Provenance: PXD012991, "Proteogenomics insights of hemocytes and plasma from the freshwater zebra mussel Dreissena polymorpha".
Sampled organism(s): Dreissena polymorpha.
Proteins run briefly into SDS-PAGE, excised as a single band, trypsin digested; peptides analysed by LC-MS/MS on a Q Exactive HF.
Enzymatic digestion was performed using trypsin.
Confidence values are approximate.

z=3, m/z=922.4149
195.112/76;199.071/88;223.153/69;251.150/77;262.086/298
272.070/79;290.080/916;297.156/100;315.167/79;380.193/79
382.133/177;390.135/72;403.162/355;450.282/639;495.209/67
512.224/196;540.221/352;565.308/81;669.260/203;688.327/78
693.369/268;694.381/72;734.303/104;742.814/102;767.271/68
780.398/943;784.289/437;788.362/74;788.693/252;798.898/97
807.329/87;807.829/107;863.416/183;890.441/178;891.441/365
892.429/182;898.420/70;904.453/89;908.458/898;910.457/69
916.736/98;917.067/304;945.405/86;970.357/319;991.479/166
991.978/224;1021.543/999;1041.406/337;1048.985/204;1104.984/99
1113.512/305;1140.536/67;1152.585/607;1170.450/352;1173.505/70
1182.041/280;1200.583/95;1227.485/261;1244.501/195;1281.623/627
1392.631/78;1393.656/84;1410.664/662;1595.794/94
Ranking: {"C(+57.02)EIHEDWAEGKEEMLQSQDFKR": "firm"}
Formula: C117H177N33O41S2 | Mass error: +0.3 ppm | Explained intensity: 88% | Backbone bonds with an ion: 18 of 21 | From protein: F-actin cross-linking protein (DPMN_090261, A0A9D4KXE1) | Species: Dreissena polymorpha
Ion assignments:
1021.543 → y8
780.398 → y6
290.080 → b2
908.458 → y7
1410.664 → y11
450.282 → y3
1281.623 → y10
1152.585 → y9
784.289 → b6
891.441 → y7-NH3
403.162 → b3
1170.450 → b9
540.221 → b4
1041.406 → b8
970.357 → b7
1113.512 → y18++
917.067 → precursor-NH3+++ 13C
262.086 → a2
1182.041 → y19++
693.369 → y5
1227.485 → b10
991.978 → y16++ 13C
1048.985 → y17++
669.260 → b5
512.224 → a4
890.441 → y7-H2O
382.133 → internal HED
991.479 → y16++
807.829 → b13++ 13C
734.303 → b12-NH3++
742.814 → b12++
297.156 → internal EGK-H2O
1104.984 → y18-NH3++
916.736 → precursor-NH3+++
1595.794 → y13
807.329 → b13++
1393.656 → y11-NH3
565.308 → y4
380.193 → internal EIH
272.070 → b2-H2O
315.167 → internal EGK
1392.631 → y11-H2O
251.150 → internal IH
788.362 → y19+++
390.135 → internal EEM
1173.505 → y19-NH3++
898.420 → y15++
223.153 → internal IH-CO